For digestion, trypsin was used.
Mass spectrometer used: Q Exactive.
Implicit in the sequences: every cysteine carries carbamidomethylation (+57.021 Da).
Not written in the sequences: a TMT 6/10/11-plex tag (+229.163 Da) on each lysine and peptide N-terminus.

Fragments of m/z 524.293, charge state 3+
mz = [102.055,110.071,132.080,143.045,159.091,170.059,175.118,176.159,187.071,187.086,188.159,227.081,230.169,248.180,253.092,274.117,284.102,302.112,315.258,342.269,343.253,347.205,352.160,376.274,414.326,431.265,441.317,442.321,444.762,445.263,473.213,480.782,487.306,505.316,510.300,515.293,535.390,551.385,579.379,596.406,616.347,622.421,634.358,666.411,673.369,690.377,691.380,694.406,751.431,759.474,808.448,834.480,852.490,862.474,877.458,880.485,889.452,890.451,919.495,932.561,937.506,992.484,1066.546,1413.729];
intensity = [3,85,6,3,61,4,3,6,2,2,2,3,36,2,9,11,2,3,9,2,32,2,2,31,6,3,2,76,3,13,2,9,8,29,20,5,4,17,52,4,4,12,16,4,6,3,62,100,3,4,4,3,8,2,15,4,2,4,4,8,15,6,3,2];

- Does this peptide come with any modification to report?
  None.

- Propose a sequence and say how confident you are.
  IVHDWGEEK [confident]

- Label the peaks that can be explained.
  y1+ at 376.274; y2+ at 505.316; y3+ at 634.358; y4+ at 691.380; y5+ at 877.458; y6+ at 992.484; b1+ at 343.253; b2+ at 442.321; b3+ at 579.379; b4+ at 694.406; b5+ at 880.485; b6+ at 937.506; b7+ at 1066.546; y2-H2O+ at 487.306; y3-H2O+ at 616.347; y4-H2O+ at 673.369; b5-H2O+ at 862.474; b6-H2O+ at 919.495; a1+ at 315.258; a2+ at 414.326; a3+ at 551.385; a4+ at 666.411; a5+ at 852.490; internal-GE at 187.071; internal-HD at 253.092; internal-DW-CO at 274.117; internal-DW at 302.112; internal-VHD at 352.160; Imm-E at 102.055; Imm-H at 110.071; Imm-W at 159.091; intact tag at 230.169